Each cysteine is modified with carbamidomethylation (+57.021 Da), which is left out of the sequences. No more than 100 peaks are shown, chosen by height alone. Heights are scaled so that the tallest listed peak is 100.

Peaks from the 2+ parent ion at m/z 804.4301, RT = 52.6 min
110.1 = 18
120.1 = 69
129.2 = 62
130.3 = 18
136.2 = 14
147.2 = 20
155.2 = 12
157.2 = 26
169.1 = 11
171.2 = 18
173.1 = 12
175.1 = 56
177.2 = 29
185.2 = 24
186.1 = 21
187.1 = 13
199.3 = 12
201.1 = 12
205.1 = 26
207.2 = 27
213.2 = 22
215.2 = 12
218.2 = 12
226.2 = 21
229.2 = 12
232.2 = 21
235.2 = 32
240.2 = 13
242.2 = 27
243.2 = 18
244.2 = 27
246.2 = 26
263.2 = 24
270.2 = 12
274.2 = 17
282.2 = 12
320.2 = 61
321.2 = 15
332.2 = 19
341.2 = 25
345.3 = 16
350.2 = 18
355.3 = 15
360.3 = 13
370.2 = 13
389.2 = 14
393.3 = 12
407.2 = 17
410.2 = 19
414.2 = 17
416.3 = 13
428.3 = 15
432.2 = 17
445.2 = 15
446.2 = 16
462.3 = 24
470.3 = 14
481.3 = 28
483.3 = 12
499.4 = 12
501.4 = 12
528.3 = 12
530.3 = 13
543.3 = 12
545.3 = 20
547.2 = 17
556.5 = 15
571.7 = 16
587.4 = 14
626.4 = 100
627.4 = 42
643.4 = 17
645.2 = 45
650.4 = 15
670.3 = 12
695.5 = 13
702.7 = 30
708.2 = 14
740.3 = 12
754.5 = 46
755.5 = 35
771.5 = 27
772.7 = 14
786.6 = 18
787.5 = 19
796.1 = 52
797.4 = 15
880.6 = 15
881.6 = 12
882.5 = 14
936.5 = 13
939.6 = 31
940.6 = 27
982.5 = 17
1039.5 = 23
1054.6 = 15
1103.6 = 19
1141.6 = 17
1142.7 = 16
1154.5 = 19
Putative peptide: GFDFSDGKKPLAVAR, confident
Bond coverage: 12 of 14 | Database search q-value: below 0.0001 | Precursor neutral mass: 1606.846 Da | Residues the ladder does not order: G1-F2, P10-L11
Fragment assignments: [(175.1, "y1"), (246.2, "y2"), (345.3, "y3"), (416.3, "y4"), (626.4, "y6"), (754.5, "y7"), (882.5, "y8"), (939.6, "y9"), (470.3, "y9²⁺"), (1054.6, "y10"), (1141.6, "y11"), (645.2, "y12²⁺"), (702.7, "y13²⁺"), (205.1, "b2"), (320.2, "b3"), (982.5, "b9"), (120.1, "immonium F"), (627.4, "y6 isotope")]

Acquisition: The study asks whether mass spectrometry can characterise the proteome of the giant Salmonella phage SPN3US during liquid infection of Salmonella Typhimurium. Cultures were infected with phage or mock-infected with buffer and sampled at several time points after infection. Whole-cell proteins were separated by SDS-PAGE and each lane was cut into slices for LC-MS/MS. Experimental condition: organism: Salmonella enterica serovar Typhimurium; material: cells; medium: M9CA medium with glucose. The peptides come from proteins digested with trypsin. Data were collected on Orbitrap Fusion Lumos. The fragment scans are low resolution (about ±0.5 m/z).